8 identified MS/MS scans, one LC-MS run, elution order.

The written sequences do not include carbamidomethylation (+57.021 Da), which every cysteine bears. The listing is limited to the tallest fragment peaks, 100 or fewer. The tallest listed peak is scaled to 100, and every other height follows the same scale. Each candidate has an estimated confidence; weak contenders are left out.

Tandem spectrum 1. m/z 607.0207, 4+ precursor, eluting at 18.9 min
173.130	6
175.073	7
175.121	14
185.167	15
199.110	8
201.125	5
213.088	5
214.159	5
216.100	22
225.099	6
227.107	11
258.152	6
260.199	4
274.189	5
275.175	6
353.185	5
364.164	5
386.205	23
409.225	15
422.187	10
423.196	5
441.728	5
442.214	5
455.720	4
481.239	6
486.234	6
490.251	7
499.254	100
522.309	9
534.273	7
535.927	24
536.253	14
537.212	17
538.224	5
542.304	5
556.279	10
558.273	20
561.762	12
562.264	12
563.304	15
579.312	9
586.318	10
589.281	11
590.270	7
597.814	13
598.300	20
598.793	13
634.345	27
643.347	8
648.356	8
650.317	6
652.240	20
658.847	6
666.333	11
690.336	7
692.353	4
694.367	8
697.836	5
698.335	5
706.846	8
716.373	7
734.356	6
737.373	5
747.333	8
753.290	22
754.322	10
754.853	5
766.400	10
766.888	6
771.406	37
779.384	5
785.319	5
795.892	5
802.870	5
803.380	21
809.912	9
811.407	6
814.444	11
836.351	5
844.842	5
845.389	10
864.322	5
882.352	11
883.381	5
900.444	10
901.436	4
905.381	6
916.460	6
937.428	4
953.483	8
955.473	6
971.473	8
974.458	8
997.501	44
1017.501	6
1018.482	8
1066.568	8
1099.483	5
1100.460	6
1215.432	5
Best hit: HSLALGSATEDKDSMETDDCSR, probable, 90%
Monoisotopic mass: 2424.0169 Da
Share of listed intensity explained: 15%
Backbone bonds with an ion: 11 of 21
Protein match: Nucleoporin NUP188 (NUP188, Q5SRE5)
Location: 1251-1272
Precursor neutral mass: 2424.054 Da
Order not fixed by the main ion series: H1-S2, L3-A4, G6-A8, T9-K12, D13-S14, M15-E16, C20-S21
Annotation: 175.121 -> y1; 422.187 -> y3; 537.212 -> y4; 652.240 -> y5; 753.290 -> y6; 1215.432 -> y10; 844.842 -> y14²⁺; 225.099 -> b2; 409.225 -> b4; 522.309 -> b5; 706.846 -> b14²⁺; 864.322 -> y7-H2O; 648.356 -> b7-H2O; 697.836 -> b14-H2O²⁺; 698.335 -> b14-NH3²⁺

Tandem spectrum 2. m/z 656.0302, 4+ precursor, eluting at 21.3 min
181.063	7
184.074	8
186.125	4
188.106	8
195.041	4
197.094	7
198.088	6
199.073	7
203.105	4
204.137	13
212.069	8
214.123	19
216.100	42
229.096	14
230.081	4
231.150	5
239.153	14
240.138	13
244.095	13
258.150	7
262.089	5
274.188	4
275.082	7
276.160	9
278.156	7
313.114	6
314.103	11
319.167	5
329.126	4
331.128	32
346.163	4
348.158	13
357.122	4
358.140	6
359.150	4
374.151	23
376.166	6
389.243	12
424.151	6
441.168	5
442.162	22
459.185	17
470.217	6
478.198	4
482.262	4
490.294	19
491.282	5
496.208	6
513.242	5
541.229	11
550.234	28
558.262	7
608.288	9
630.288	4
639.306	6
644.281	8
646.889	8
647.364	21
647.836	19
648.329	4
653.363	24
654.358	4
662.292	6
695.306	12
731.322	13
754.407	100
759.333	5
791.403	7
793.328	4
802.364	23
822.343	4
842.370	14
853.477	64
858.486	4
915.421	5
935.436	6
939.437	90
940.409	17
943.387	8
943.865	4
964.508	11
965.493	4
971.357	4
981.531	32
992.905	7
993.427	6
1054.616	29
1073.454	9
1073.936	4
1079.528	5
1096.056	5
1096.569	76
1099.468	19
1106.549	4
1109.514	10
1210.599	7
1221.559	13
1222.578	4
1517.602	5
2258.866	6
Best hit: NNFTCVACHPTEDCIASGHMDGK, probable, 90%
Monoisotopic mass: 2620.0563 Da
Share of listed intensity explained: 10%
Backbone bonds with an ion: 11 of 22
Protein match: WD repeat-containing protein 75 (WDR75, Q8IWA0)
Location: 204-226
Precursor neutral mass: 2620.092 Da
Order not fixed by the main ion series: T4-C5, A7-H9, P10-C14, G18-M20, G22-K23
Annotation: 204.137 -> y2; 319.167 -> y3; 644.281 -> y6; 731.322 -> y7; 802.364 -> y8; 915.421 -> y9; 759.333 -> y14²⁺; 943.387 -> y17²⁺; 992.905 -> y18²⁺; 662.292 -> y18³⁺; 229.096 -> b2; 376.166 -> b3; 186.125 -> y2-H2O; 212.069 -> b2-NH3

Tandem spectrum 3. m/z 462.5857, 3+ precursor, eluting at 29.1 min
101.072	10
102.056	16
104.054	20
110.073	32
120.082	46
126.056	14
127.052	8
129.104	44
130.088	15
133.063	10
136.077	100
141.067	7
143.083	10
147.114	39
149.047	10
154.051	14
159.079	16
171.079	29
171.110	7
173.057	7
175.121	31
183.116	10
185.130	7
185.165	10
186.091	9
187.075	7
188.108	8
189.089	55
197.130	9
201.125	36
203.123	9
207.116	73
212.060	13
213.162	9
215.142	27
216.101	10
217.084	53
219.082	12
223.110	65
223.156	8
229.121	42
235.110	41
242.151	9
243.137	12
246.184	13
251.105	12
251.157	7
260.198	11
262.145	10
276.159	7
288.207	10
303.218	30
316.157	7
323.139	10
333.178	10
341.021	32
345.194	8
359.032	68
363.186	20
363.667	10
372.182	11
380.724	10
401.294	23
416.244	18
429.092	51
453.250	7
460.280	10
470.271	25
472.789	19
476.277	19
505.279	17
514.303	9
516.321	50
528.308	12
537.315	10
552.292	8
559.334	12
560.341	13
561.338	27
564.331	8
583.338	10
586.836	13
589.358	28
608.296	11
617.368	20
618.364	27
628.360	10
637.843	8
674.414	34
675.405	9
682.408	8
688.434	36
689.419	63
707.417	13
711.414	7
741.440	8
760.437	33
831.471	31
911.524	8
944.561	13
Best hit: (-17.03)-QQAIMAAEEKRK, probable, 85%
Monoisotopic mass: 1384.7133 Da
Share of listed intensity explained: 15%
Backbone bonds with an ion: 7 of 11
Protein match: Bromodomain adjacent to zinc finger domain protein 2B (BAZ2B, Q9UIF8)
Location: 922-933
Precursor neutral mass: 1384.735 Da
Order not fixed by the main ion series: Q2-M5, E9-K10
Annotation: 147.114 -> y1; 303.218 -> y2; 560.341 -> y4; 345.194 -> y5²⁺; 760.437 -> y6; 380.724 -> y6²⁺; 831.471 -> y7; 416.244 -> y7²⁺; 637.843 -> y11²⁺; 129.104 -> y1-H2O; 130.088 -> y1-NH3; 608.296 -> b6-H2O; 101.072 -> imm. Q; 102.056 -> imm. E; 104.054 -> imm. M

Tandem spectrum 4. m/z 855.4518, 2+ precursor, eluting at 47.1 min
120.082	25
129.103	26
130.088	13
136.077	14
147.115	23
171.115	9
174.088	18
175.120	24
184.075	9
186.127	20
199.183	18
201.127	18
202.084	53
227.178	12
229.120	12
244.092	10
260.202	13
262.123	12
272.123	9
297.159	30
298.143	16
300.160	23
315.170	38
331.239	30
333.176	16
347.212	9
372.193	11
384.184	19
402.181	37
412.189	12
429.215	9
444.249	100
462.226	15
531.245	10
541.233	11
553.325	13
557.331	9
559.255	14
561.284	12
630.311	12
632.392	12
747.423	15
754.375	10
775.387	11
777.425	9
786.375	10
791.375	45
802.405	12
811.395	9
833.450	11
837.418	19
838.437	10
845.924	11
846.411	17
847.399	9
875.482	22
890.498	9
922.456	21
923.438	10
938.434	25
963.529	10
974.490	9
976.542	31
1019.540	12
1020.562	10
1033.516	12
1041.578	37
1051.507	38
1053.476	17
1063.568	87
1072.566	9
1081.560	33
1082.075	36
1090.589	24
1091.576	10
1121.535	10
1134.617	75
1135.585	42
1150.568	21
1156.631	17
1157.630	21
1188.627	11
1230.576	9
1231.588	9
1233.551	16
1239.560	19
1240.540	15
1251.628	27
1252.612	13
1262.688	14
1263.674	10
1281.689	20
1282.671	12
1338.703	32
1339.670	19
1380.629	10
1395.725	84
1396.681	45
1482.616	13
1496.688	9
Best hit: NSLGGFASTQDTTVALK, secure, 99%
Monoisotopic mass: 1708.8632 Da
Share of listed intensity explained: 37%
Backbone bonds with an ion: 13 of 16
Protein match: CD109 antigen (CD109, Q6YHK3)
Location: 1173-1189
Precursor neutral mass: 1708.889 Da
Order not fixed by the main ion series: N1-S2, T12-V14
Annotation: 147.115 -> y1; 260.202 -> y2; 331.239 -> y3; 632.392 -> y6; 747.423 -> y7; 875.482 -> y8; 976.542 -> y9; 1063.568 -> y10; 1134.617 -> y11; 1281.689 -> y12; 1338.703 -> y13; 1395.725 -> y14; 202.084 -> b2; 315.170 -> b3; 372.193 -> b4; 429.215 -> b5; 129.103 -> y1-H2O; 130.088 -> y1-NH3; 1263.674 -> y12-H2O; 184.075 -> b2-H2O; 297.159 -> b3-H2O; 298.143 -> b3-NH3; 412.189 -> b5-NH3; 559.255 -> b6-NH3; 174.088 -> a2; 262.123 -> int. GGF; 120.082 -> imm. F

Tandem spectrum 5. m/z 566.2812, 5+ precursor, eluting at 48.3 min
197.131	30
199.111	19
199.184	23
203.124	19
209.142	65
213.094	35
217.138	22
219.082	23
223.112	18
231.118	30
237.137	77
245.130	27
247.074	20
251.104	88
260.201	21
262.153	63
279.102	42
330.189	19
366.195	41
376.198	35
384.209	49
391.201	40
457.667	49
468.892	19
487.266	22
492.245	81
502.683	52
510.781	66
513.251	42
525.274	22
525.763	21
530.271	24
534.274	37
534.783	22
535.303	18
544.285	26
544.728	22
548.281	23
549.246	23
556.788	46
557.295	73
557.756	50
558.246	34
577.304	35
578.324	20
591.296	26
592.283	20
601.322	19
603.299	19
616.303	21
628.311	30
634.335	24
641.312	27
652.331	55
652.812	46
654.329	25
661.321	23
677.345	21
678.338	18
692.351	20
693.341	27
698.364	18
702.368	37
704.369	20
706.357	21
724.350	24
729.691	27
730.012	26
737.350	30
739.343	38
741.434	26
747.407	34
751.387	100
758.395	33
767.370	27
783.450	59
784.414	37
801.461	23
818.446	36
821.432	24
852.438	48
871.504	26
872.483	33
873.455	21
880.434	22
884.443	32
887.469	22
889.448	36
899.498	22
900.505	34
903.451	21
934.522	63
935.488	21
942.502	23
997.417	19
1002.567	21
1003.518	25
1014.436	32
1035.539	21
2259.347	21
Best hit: HVFEQASNHPFLVGLHSCFQTESR, probable, 90%
Monoisotopic mass: 2826.3296 Da
Share of listed intensity explained: 21%
Backbone bonds with an ion: 11 of 23
Protein match: Protein kinase C iota type (PRKCI, P41743)
Location: 304-327
Precursor neutral mass: 2826.370 Da
Order not fixed by the main ion series: H1-V2, A6-H9, P10-H16, F19-Q20, S23-R24
Annotation: 262.153 -> y2; 391.201 -> y3; 492.245 -> y4; 767.370 -> y6; 1014.436 -> y8; 889.448 -> y15²⁺; 729.691 -> y19³⁺; 237.137 -> b2; 384.209 -> b3; 513.251 -> b4; 641.312 -> b5; 634.335 -> b17³⁺; 245.130 -> y2-NH3; 997.417 -> y8-NH3; 880.434 -> y15-H2O²⁺; 366.195 -> b3-H2O; 209.142 -> a2

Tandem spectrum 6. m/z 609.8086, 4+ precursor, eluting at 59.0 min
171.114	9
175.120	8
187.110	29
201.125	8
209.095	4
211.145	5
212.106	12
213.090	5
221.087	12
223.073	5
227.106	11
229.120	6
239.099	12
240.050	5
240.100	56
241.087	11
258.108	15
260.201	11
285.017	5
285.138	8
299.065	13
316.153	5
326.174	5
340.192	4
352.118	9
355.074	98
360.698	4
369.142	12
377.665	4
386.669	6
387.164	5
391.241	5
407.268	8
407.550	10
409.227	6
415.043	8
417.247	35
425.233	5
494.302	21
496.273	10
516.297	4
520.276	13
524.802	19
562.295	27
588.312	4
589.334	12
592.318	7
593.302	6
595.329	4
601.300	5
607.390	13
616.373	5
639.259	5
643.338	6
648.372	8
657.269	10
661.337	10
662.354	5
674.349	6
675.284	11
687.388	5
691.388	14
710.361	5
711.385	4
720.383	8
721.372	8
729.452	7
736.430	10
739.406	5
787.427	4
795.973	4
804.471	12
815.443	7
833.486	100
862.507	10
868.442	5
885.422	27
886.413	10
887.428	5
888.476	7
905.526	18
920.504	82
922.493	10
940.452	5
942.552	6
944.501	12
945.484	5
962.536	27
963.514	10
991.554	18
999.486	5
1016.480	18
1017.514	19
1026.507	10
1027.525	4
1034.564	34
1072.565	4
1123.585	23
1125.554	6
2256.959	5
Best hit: FHDTSSPLMVTPPSAEAHWAVR, probable, 90%
Monoisotopic mass: 2435.1692 Da
Share of listed intensity explained: 15%
Backbone bonds with an ion: 12 of 21
Protein match: Epidermal growth factor receptor substrate 15-like 1 (EPS15L1, Q9UBC2)
Location: 103-124
Precursor neutral mass: 2435.205 Da
Order not fixed by the main ion series: F1-H2, D3-S6, S14-A15, A17-V21
Annotation: 175.120 -> y1; 739.406 -> y6; 868.442 -> y7; 1026.507 -> y9; 1123.585 -> y10; 562.295 -> y10²⁺; 407.550 -> y11³⁺; 661.337 -> y12²⁺; 285.138 -> b2; 675.284 -> b6; 386.669 -> b7²⁺; 885.422 -> b8; 1016.480 -> b9; 326.174 -> y5-NH3²⁺; 657.269 -> b6-H2O; 377.665 -> b7-H2O²⁺

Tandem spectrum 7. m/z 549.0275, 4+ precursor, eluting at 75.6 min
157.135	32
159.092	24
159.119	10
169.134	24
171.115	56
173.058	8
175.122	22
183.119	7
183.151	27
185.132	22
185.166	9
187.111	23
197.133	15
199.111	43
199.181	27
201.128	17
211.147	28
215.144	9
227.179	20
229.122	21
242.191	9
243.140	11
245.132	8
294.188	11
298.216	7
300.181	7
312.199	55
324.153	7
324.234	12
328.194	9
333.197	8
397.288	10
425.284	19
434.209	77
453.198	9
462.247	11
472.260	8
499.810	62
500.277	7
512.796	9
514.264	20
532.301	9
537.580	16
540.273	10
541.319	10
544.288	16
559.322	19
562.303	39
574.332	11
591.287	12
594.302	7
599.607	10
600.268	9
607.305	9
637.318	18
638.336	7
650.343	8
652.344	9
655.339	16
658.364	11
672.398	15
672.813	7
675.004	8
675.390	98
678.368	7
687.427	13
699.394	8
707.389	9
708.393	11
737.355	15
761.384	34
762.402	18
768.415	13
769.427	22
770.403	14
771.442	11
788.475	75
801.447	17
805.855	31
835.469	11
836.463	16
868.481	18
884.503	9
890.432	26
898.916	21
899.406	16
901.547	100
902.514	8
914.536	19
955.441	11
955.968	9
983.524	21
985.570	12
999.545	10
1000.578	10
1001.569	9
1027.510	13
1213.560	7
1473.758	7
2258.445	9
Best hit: VAILWHEMWHEGLEEASR, probable, 90%
Monoisotopic mass: 2192.0473 Da
Share of listed intensity explained: 17%
Backbone bonds with an ion: 12 of 17
Protein match: Serine/threonine-protein kinase mTOR (MTOR, P42345)
Location: 2019-2036
Precursor neutral mass: 2192.081 Da
Order not fixed by the main ion series: V1-A2, H6-E7, G12-L13, A16-S17
Annotation: 175.122 -> y1; 333.197 -> y3; 591.287 -> y5; 761.384 -> y7; 890.432 -> y8; 1027.510 -> y9; 1213.560 -> y10; 672.813 -> y11²⁺; 805.855 -> y13²⁺; 537.580 -> y13³⁺; 898.916 -> y14²⁺; 599.607 -> y14³⁺; 955.441 -> y15²⁺; 675.004 -> y16³⁺; 171.115 -> b2; 397.288 -> b4; 159.092 -> imm. W

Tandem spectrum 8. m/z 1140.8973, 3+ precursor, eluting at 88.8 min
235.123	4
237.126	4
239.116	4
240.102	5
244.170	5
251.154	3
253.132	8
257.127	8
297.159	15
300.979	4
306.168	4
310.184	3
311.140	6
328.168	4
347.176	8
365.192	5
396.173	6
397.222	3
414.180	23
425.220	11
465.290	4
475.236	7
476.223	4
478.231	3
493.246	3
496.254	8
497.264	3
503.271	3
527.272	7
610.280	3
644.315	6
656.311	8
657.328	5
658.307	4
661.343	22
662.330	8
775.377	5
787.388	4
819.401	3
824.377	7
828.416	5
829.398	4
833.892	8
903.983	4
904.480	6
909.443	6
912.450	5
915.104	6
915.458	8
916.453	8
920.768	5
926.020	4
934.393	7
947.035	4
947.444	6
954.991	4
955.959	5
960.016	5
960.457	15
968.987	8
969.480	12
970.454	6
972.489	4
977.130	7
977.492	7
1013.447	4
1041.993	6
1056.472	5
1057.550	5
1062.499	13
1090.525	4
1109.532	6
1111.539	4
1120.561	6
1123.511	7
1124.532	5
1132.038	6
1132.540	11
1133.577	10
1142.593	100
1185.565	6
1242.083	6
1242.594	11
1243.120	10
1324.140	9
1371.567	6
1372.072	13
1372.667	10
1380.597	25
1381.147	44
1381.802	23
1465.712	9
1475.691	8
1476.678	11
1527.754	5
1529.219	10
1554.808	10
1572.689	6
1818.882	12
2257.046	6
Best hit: EFHLEYDKLEERPHLPSTFNYNPAQQAF, probable, 90%
Monoisotopic mass: 3419.6211 Da
Share of listed intensity explained: 20%
Backbone bonds with an ion: 14 of 27
Protein match: CCR4-NOT transcription complex subunit 2 (CNOT2, Q9NZN8)
Location: 513-540
Precursor neutral mass: 3419.670 Da
Order not fixed by the main ion series: E1-H3, Y6-D7, L9-R12, P13-H14, P16-T18, F19-Y21, P23-A24, A27-F28
Annotation: 237.126 -> y2; 365.192 -> y3; 493.246 -> y4; 661.343 -> y6; 775.377 -> y7; 916.453 -> y16²⁺; 414.180 -> b3; 527.272 -> b4; 656.311 -> b5; 934.393 -> b7; 1062.499 -> b8; 912.450 -> b14²⁺; 968.987 -> b15²⁺; 1111.539 -> b18²⁺; 347.176 -> y3-H2O; 475.236 -> y4-H2O; 476.223 -> y4-NH3; 644.315 -> y6-NH3; 396.173 -> b3-H2O; 969.480 -> b15²⁺ 13C

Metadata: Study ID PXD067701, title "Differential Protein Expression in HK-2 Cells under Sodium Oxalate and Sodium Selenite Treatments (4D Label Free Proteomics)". Sampled organism(s): Homo sapiens. Human proximal tubular HK-2 cells were exposed to sodium oxalate (with sodium selenite also studied) to investigate oxalate-induced injury and ferroptosis by label-free proteomics. These runs hold untreated HK-2 cells and sodium oxalate-treated cells, three replicates each. The sample: strain: HK-2; material: cells. enzyme=trypsin. These are HCD spectra acquired on Q Exactive.